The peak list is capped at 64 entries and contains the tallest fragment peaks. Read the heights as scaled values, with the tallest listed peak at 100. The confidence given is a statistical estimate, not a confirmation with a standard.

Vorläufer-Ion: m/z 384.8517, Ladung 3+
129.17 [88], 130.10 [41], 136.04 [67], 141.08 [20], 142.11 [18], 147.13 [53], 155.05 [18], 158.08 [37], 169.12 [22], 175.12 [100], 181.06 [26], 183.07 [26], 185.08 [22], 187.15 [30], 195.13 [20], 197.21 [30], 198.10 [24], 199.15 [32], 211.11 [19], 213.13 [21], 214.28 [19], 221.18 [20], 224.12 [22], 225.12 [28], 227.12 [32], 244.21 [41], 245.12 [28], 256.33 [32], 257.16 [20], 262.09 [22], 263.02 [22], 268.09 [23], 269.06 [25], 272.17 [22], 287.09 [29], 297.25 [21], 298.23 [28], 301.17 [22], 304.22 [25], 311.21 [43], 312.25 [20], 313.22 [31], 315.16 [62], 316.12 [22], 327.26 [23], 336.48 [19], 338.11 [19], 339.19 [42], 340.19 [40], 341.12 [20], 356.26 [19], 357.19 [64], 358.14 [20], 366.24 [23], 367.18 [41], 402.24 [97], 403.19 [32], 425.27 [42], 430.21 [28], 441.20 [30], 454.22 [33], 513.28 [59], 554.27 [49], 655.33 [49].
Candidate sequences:
  KLDPAQS[+79.9663]ASR | 0.95
Chemical formula: C44H78N15O19P; Matched intensity: 15%; Bond coverage: 5 of 9; Source protein: Spectrin alpha chain, non-erythrocytic 1 (Sptan1, P16546); Position in protein: 1023-1032; Protein's organism: Mus musculus; Neutral mass: 1151.533 Da; Order not fixed by the main ion series: K1-D3, A5-Q6, S7-A8
Fragment annotation: 175.12 -> y1, 224.12 -> b2-H2O, 225.12 -> b2-NH3, 262.09 -> y2, 327.26 -> b6²⁺, 357.19 -> b3, 358.14 -> b3 iso1, 454.22 -> b4

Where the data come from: Species of origin: Mus musculus. Analysis was carried out on Orbitrap Fusion Lumos. MS2 resolution: low (0.5 m/z tolerance).